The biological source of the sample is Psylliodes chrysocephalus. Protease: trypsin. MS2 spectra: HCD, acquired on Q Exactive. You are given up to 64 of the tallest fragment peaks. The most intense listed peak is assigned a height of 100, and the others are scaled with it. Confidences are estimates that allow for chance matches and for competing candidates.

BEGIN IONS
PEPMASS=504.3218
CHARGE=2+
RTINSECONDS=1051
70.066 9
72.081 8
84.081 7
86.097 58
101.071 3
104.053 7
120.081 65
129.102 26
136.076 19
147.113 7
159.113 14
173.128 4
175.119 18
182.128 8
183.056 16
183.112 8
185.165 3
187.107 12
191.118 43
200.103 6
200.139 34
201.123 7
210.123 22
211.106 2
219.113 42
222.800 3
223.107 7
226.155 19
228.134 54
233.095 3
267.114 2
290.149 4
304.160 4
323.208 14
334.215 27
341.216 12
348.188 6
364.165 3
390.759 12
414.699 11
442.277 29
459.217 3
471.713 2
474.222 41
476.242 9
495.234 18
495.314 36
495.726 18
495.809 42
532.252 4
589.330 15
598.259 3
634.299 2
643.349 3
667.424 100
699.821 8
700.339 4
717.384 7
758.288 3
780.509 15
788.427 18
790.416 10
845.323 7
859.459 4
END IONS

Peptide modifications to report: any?
No modification to report.

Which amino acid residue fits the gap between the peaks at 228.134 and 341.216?
Observed difference: 113.082. Matching residue: leucine or isoleucine (L/I). Residue mass: 113.084.

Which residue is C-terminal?
The residue is arginine (R).

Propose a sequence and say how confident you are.
QVIPKPVAR (prob. 90%)

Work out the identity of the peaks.
| m/z | ion |
|---|---|
| 667.424 | y6 |
| 86.097 | imm(L/I) |
| 228.134 | b2 |
| 495.809 | p-NH3++ |
| 495.314 | p-H2O++ |
| 200.139 | a2 |
| 442.277 | y4 |
| 334.215 | y6++ |
| 210.123 | b2-H2O |
| 226.155 | PK internal |
| 175.119 | y1 |
| 780.509 | y7 |
| 323.208 | b3-H2O |
| 390.759 | y7++ |
| 341.216 | b3 |
| 70.066 | imm(P) |
| 72.081 | imm(V) |
| 84.081 | imm(K-NH3) |
| 101.071 | a1 |
| 211.106 | b2-NH3 |
Likely interfering peptide: FAAQIQNSK, charge 2, m/z 503.77; its peaks: y1 147.113, b2 219.113, b3 290.149, y3 348.188, y4 476.242, y5 589.330, y6 717.384, y7 788.427, y8 859.459